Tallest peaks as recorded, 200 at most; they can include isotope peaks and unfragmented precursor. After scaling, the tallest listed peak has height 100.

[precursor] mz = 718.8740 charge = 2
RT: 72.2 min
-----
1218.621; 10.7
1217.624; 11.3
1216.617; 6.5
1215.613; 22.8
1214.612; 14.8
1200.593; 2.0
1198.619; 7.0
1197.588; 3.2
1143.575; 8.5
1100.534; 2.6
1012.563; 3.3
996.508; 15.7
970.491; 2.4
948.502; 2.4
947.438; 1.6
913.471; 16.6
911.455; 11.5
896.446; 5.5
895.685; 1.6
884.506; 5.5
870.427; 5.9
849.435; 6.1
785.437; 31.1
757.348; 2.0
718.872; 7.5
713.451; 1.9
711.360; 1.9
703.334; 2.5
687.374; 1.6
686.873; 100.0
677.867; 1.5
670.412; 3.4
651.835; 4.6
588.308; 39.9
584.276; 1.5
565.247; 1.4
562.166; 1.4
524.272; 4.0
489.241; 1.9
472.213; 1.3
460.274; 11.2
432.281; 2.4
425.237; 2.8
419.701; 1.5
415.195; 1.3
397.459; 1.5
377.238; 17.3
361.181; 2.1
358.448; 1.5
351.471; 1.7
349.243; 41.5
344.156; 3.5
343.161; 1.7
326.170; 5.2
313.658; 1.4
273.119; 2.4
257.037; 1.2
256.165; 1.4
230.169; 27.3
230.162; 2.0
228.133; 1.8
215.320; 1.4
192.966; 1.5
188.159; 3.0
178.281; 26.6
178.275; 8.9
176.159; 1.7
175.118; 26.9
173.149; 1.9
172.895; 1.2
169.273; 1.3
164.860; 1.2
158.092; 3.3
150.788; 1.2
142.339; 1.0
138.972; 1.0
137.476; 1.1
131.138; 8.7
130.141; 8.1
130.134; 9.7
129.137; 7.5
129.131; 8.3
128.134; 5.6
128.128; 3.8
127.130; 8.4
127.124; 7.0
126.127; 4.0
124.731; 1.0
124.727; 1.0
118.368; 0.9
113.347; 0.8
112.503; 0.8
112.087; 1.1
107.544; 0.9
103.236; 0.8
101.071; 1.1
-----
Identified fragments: 175.118 -> y1, 361.181 -> y3, 489.241 -> y4, 588.308 -> y5, 703.334 -> y6, 913.471 -> y8, 377.238 -> b1, 524.272 -> b2, 849.435 -> b5, 948.502 -> b6, 158.092 -> y1-NH3, 273.119 -> y2-NH3, 344.156 -> y3-NH3, 472.213 -> y4-NH3, 896.446 -> y8-NH3, 996.508 -> y9-CH4SO, 460.274 -> b2-CH4SO, 670.412 -> b4-CH4SO, 785.437 -> b5-CH4SO, 884.506 -> b6-CH4SO, 1012.563 -> b7-CH4SO, 1198.619 -> b9-CH4SO, 349.243 -> a1, 686.873 -> precursor-CH4SO^2+, 718.872 -> precursor^2+, 326.170 -> internal PLD, 343.161 -> internal DVQ, 425.237 -> internal PLDV, 101.071 -> immonium Q, 112.087 -> immonium R-NH3, 230.169 -> whole tag, 126.127 -> reporter, 127.124 -> reporter, 127.130 -> reporter, 128.128 -> reporter, 128.134 -> reporter, 129.131 -> reporter, 129.137 -> reporter, 130.134 -> reporter, 130.141 -> reporter, 131.138 -> reporter, 687.374 -> precursor-CH4SO^2+ 13C
Shortlist:
1. [+229.1629]-FM[+15.9949]PLDVQADR - 99%
Chemical formula: C60[13C]4H102N15[15N]O19S; Calculated mass: 1435.7332 Da; Cleavages seen: 7 of 9; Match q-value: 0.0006

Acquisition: The study's record names Canis lupus familiaris and Angiostrongylus vasorum. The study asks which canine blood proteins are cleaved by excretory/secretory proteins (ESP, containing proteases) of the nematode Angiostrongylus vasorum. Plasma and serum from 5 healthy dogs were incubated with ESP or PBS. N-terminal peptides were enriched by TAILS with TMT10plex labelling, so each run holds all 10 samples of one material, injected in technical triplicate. Sample conditions: material: serum; health: healthy; tmt channels: Angiostrongylus vasorum ESP-treated and PBS control, 5 dogs each; extract: post-polymer N-terminal peptides (TAILS). Protease used: trypsin. Recorded with HCD fragmentation (instrument: Orbitrap Fusion Lumos).